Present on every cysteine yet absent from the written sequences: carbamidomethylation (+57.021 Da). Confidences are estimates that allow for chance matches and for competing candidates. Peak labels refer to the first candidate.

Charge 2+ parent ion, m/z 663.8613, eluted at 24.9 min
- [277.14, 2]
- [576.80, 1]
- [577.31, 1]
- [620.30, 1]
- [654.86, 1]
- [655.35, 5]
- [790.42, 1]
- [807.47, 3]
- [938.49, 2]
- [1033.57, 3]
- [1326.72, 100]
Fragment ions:
807.47 → y7
1033.57 → y9
938.49 → b8
576.80 → b10²⁺
577.31 → y10-NH3²⁺
277.14 → b2-NH3
654.86 → precursor-H2O²⁺
655.35 → precursor-NH3²⁺
Peptide candidates: {"RHPETGLFTLR": "90%"}
Formula: C59H95N19O16 | Precursor mass error: -9.3 ppm | Explained intensity: 14% | Cleavages seen: 4 of 10 | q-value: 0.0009 | Protein match: Advanced glycosylation end product-specific receptor (Ager, Q62151) | Position in protein: 178-188 | Protein's organism: Mus musculus | Measured neutral mass: 1325.708 Da

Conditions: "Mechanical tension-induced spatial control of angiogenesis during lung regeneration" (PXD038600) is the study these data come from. The sample is from Mus musculus. The sample: strain: C57BL/6; material: lung; extract: extracellular matrix. Protein digestion was performed with trypsin. The mass spectrometer used for acquisition was Q Exactive HF.